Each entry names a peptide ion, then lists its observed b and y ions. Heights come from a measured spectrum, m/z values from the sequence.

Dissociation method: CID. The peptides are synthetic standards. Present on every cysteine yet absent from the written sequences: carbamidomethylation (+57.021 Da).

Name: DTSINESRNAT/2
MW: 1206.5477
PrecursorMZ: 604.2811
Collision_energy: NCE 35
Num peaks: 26
191.103 1 y2
217.082 2 b2
304.114 1 b3
305.146 1 y3
339.164 1 y6^2
396.186 1 y7^2
417.198 4 b4
452.212 1 b8^2
452.728 1 y8^2
461.247 4 y4
496.244 6 y9^2
509.233 11 b9^2
531.241 11 b5
544.752 100 b10^2
546.768 3 y10^2
548.279 11 y5
660.284 5 b6
677.321 7 y6
747.316 2 b7
791.364 30 y7
903.417 8 b8
904.448 6 y8
991.480 4 y9
1017.460 3 b9
1088.497 2 b10
1092.528 1 y10

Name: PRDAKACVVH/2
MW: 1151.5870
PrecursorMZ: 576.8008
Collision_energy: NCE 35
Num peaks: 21
254.161 7 b2
255.145 9 y2
320.182 2 b6^2
354.214 3 y3
357.192 1 y6^2
369.188 11 b3
400.198 1 b7^2
440.225 8 b4
449.732 16 b8^2
499.266 33 b9^2
514.244 14 y4
528.274 6 y9^2
568.320 98 b5
585.281 5 y5
639.357 7 b6
713.376 1 y6
784.413 5 y7
799.388 3 b7
898.456 20 b8
899.440 19 y8
997.525 100 b9

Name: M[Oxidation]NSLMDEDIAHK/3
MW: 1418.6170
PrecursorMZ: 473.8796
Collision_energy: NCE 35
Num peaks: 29
147.113 6 y1
178.108 1 y3^2
234.650 18 y4^2
262.086 28 b2
284.172 8 y2
292.164 18 y5^2
349.118 15 b3
355.209 33 y3
356.685 49 y6^2
414.198 63 y7^2
462.202 100 b4
468.293 30 y4
479.719 44 y8^2
536.261 73 y9^2
579.777 96 y10^2
583.320 31 y5
593.242 10 b5
636.798 60 y11^2
637.263 60 b11^2
708.269 17 b6
712.362 15 y6
827.389 26 y7
837.312 2 b7
952.339 11 b8
958.430 9 y8
1065.423 1 b9
1071.514 1 y9
1136.460 1 b10
1158.546 1 y10

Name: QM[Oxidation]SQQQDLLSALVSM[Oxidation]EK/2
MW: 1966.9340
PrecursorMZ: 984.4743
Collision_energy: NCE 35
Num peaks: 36
276.101 1 b2
276.155 1 y2
363.133 3 b3
423.191 3 y3
440.726 1 y8^2
491.192 1 b4
497.268 2 y9^2
510.223 32 y4
609.291 21 y5
611.323 1 y11^2
619.250 3 b5
675.353 2 y12^2
722.375 22 y6
739.382 3 y13^2
747.309 2 b6
793.412 17 y7
803.411 11 y14^2
862.336 5 b7
880.444 54 y8
920.445 14 y16^2
975.420 100 b8
993.529 12 y9
1088.504 9 b9
1106.613 10 y10
1175.536 4 b10
1221.640 14 y11
1246.573 4 b11
1349.698 14 y12
1359.657 6 b12
1458.726 10 b13
1477.757 6 y13
1545.758 3 b14
1605.815 7 y14
1692.793 7 b15
1692.847 7 y15
1839.883 1 y16

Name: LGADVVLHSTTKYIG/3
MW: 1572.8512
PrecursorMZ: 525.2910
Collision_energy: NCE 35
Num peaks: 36
171.113 6 b2
189.123 1 y2
242.150 4 b3
291.168 1 y5^2
352.187 2 y3
357.177 4 b4
385.208 2 y7^2
403.232 4 b8^2
446.748 6 b9^2
453.738 5 y8^2
456.245 4 b5
480.282 5 y4
497.272 13 b10^2
510.280 5 y9^2
547.796 1 b11^2
555.314 3 b6
559.814 17 y10^2
581.329 3 y5
609.348 12 y11^2
611.843 2 b12^2
666.862 17 y12^2
682.377 2 y6
693.375 26 b13^2
702.380 73 y13^2
730.891 100 y14^2
749.917 3 b14^2
769.409 6 y7
805.457 1 b8
892.489 1 b9
906.468 1 y8
993.536 1 b10
1019.552 1 y9
1094.584 1 b11
1118.620 1 y10
1217.689 1 y11
1222.679 1 b12

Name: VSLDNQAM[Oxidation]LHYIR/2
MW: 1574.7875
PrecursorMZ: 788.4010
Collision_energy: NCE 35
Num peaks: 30
288.203 25 y2
300.192 1 b3
415.219 10 b4
451.266 64 y3
460.245 3 y7^2
524.274 5 y8^2
529.262 14 b5
563.271 6 b10^2
581.295 59 y9^2
588.325 79 y4
638.809 47 y10^2
644.803 5 b11^2
657.320 21 b6
695.351 100 y11^2
701.345 50 b12^2
701.409 50 y5
728.357 9 b7
738.867 47 y12^2
848.445 32 y6
875.393 8 b8
919.482 58 y7
988.477 12 b9
1047.540 20 y8
1125.536 45 b10
1161.583 21 y9
1276.610 10 y10
1288.599 30 b11
1389.694 2 y11
1401.683 26 b12
1476.726 1 y12

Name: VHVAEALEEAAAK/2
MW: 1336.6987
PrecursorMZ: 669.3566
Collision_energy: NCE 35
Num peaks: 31
218.150 1 y2
237.135 36 b2
289.187 2 y3
304.164 1 b6^2
336.203 40 b3
360.224 4 y4
366.200 1 y7^2
401.719 1 y8^2
407.240 7 b4
425.227 1 b8^2
489.267 7 y5
489.748 7 b9^2
525.267 1 b10^2
536.283 12 b5
560.785 1 b11^2
596.304 1 b12^2
607.320 12 b6
618.309 12 y6
619.822 39 y12^2
720.404 9 b7
731.393 15 y7
802.430 23 y8
849.446 6 b8
931.473 25 y9
978.489 5 b9
1002.510 88 y10
1049.526 5 b10
1101.579 100 y11
1120.563 7 b11
1191.600 5 b12
1238.638 1 y12

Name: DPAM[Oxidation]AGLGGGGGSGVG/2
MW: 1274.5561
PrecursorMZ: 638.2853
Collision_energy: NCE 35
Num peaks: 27
213.087 4 b2
232.129 6 y3
284.124 13 b3
319.161 6 y4
376.183 7 y5
431.159 31 b4
433.204 12 y6
490.226 14 y7
502.197 28 b5
547.247 24 y8
559.218 20 b6
604.269 84 y9
672.302 100 b7
717.353 26 y10
729.324 25 b8
774.374 30 y11
786.345 18 b9
843.367 21 b10
845.411 40 y12
900.388 18 b11
957.409 22 b12
992.447 12 y13
1044.442 32 b13
1063.484 1 y14
1101.463 69 b14
1160.536 1 y15
1200.531 1 b15

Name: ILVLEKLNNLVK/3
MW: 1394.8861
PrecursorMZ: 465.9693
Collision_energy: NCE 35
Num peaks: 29
147.113 1 y1
227.175 100 b2
237.158 1 y4^2
246.181 1 y2
294.179 1 y5^2
326.244 16 b3
348.736 1 b6^2
350.721 1 y6^2
359.265 1 y3
405.278 1 b7^2
414.769 4 y7^2
439.328 3 b4
473.308 1 y4
479.290 19 y8^2
519.321 1 b9^2
535.832 86 y9^2
568.370 2 b5
585.366 5 y10^2
625.398 1 b11^2
641.908 57 y11^2
696.465 1 b6
700.435 3 y6
809.549 1 b7
828.530 1 y7
923.592 1 b8
957.573 1 y8
1037.635 1 b9
1070.657 1 y9
1150.719 1 b10